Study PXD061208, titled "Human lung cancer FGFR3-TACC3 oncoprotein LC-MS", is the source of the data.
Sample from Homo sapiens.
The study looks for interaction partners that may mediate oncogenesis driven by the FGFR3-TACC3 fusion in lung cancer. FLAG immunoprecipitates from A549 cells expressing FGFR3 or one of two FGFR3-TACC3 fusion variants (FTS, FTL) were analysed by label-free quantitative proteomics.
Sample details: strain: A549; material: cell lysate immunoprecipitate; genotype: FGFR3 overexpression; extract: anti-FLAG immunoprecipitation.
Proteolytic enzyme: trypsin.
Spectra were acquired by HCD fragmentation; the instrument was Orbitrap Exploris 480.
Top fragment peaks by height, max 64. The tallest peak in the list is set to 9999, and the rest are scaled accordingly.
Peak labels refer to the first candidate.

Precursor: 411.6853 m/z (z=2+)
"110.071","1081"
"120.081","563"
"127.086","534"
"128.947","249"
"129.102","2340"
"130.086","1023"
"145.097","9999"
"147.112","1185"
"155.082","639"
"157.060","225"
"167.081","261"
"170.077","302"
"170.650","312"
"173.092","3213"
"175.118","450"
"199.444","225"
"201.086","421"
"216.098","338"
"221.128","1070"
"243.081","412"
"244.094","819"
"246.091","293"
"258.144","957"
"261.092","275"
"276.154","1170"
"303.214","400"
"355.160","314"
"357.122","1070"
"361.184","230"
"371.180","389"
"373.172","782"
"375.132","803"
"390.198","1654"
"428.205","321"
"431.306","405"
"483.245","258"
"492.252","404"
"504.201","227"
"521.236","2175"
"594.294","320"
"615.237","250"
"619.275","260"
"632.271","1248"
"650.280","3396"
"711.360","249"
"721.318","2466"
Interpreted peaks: 129.102 [y1-H2O], 130.086 [y1-NH3], 145.097 [a2], 147.112 [y1], 155.082 [b2-H2O], 173.092 [b2], 201.086 [int. AE], 216.098 [int. NE-CO], 243.081 [int. EM-H2O], 244.094 [int. NE], 246.091 [int. MN], 258.144 [y2-H2O], 261.092 [int. EM], 276.154 [y2], 357.122 [int. EMN-H2O], 373.172 [y3-NH3], 375.132 [int. EMN], 390.198 [y3], 521.236 [y4], 632.271 [y5-H2O], 650.280 [y5], 721.318 [y6]
Candidate: TAEMNEK
ID confidence: 99%
Modified residues: none
Calculated mass: 821.3589 Da
Precursor error: -3.5 ppm
Intensity explained: 80%
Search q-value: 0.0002
Species: Homo sapiens
Precursor neutral mass: 821.356 Da
Order not shown by the fragments: none